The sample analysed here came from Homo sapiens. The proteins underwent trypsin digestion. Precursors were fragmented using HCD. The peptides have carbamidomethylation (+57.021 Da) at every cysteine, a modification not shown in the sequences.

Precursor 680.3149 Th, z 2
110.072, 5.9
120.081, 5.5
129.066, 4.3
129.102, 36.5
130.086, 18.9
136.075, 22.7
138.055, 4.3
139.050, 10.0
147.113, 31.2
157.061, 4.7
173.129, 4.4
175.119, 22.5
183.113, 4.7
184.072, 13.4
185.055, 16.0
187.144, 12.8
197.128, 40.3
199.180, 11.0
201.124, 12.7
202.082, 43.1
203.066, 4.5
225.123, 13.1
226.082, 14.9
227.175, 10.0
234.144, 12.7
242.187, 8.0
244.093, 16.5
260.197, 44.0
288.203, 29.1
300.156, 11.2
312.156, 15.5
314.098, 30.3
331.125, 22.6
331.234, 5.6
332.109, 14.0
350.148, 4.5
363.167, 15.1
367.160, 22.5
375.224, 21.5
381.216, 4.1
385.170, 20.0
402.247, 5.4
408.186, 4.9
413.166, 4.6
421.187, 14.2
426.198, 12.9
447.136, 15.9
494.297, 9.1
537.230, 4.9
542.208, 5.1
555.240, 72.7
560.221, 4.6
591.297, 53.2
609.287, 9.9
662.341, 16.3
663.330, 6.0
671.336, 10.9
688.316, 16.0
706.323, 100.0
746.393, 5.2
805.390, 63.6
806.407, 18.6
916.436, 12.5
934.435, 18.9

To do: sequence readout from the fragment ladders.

The precursor sits at m/z 680.3149 with charge 2+, so the neutral mass is 1358.615 Da.

y ladder, read from the C-terminal end, beginning with water plus a proton (19.018):
y1 147.113: +128.095 = K
y2 260.197: +113.084 = L/I
y3 375.224: +115.027 = D
y5 591.297: +216.073 = a mass that would fit D + T, or E + S
y6 706.323: +115.026 = D
y7 805.390: +99.067 = V
y8 934.435: +129.045 = E
What is left from the last y ion to MH+: 425.19 = a gap, left open

Series: b; read from: N-terminus; start: a proton (1.007):
b? 225.123: +224.116 = a gap, left open
b? 312.156: +87.033 = S
b? 426.198: +114.042 = N
b? 555.240: +129.042 = E

That gives <224.116>SNEVD<216.073>DLK; these steps do not settle the rest. L stands for leucine or isoleucine, which have the same mass.

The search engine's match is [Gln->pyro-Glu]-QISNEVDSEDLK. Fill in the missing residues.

The gap of 224.116 is [Gln->pyro-Glu]-QI, calculated 224.116.
The gap of 216.073 is SE, calculated 216.075.
The whole peptide comes to 1358.620 Da, against 1358.615 measured.

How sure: 99%
Matched peaks:
ion	m/z
y1-18	129.102
y1-17	130.086
y1	147.113
int. IS-28	173.129
int. IS-18	183.113
int. SN-18	184.072
int. DS-18	185.055
a2	197.128
int. IS	201.124
int. SN	202.082
int. DS	203.066
b2	225.123
int. NE-18	226.082
y2-18	242.187
int. NE	244.093
y2	260.197
b3	312.156
int. DSE-18	314.098
int. SNE	331.125
int. DSE	332.109
y3	375.224
b4-18	408.186
b4	426.198
int. DSED	447.136
b5-18	537.230
b5	555.240
y5	591.297
y6-18	688.316
y6	706.323
y7	805.390
y8	934.435